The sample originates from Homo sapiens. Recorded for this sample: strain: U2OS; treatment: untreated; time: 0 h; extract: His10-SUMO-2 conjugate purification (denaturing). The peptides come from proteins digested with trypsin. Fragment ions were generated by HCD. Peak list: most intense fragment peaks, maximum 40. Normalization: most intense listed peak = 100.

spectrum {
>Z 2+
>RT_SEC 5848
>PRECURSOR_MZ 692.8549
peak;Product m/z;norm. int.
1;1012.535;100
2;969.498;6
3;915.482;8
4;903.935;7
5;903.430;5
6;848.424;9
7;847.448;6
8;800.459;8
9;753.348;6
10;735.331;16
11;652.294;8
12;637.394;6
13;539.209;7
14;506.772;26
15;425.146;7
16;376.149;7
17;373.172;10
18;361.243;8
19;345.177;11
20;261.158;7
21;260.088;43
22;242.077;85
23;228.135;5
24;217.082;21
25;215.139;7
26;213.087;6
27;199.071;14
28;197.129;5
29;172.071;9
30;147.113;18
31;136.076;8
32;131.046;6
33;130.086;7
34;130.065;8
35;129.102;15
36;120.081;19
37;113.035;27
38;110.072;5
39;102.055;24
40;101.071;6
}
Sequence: [Carbamyl]-SELPDYYLTIK
Confidence: almost certain, 99%
Monoisotopic mass: 1383.6922 Da | Error: +2.2 ppm | Bond coverage: 8 of 10 | Measured neutral mass: 1383.695 Da
Fragment annotation: 147.113 (y1); 361.243 (y3); 637.394 (y5); 800.459 (y6); 915.482 (y7); 1012.535 (y8); 506.772 (y8++); 131.046 (b1); 260.088 (b2); 373.172 (b3); 129.102 (y1-H2O); 130.086 (y1-NH3); 242.077 (b2-H2O); 345.177 (a3); 197.129 (internal LT-H2O); 213.087 (internal PD); 215.139 (internal LT); 376.149 (internal PDY); 652.294 (internal PDYYL); 753.348 (internal PDYYLT); 102.055 (imm. E); 136.076 (imm. Y)